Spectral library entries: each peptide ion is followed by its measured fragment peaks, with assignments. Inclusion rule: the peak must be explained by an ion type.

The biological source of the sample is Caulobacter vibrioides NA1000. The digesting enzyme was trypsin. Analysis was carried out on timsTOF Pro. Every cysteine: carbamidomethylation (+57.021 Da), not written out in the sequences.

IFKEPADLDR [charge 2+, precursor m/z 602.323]
(276.171, 11) (internal FK)
(290.144, 3) (y2)
(389.254, 6) (b3)
(403.227, 2) (y3)
(463.731, 4) (y8-NH3(2+))
(500.284, 5) (b4-H2O)
(518.296, 27) (b4)
(589.294, 4) (y5)
(686.347, 100) (y6)
(815.389, 32) (y7)
(914.495, 2) (b8)
(943.485, 60) (y8)
(1090.551, 19) (y9)
(1203.635, 68) (p)
Estimated probability: 99%

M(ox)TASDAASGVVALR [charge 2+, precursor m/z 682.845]
(249.089, 36) (b2)
(288.201, 17) (y2)
(320.124, 18) (b3)
(359.242, 24) (y3)
(407.162, 9) (b4)
(458.308, 22) (y4)
(522.182, 15) (b5)
(529.225, 25) (b6-CH4SO)
(557.380, 13) (y5)
(593.223, 17) (b6)
(614.400, 34) (y6)
(646.247, 20) (b7-H2O)
(650.849, 10) (p-CH4SO(2+))
(673.844, 10) (p-H2O(2+))
(701.432, 100) (y7)
(772.468, 65) (y8)
(843.510, 47) (y9)
(958.534, 47) (y10)
(1045.559, 14) (y11)
(1046.558, 16) (y11 13C)
(1116.597, 43) (y12)
(1364.682, 95) (p)
Estimated probability: 99%

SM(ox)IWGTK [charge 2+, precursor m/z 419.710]
(235.076, 23) (b2)
(237.625, 8) (y4-NH3(2+))
(305.180, 36) (y3)
(320.163, 10) (a3)
(348.160, 18) (b3)
(357.193, 14) (internal IWG)
(387.712, 21) (p-CH4SO(2+))
(474.233, 19) (y4-NH3)
(491.260, 86) (y4)
(527.262, 8) (b5-CH4SO)
(586.335, 17) (y5-H2O)
(604.342, 100) (y5)
(751.383, 8) (y6)
Estimated probability: 98%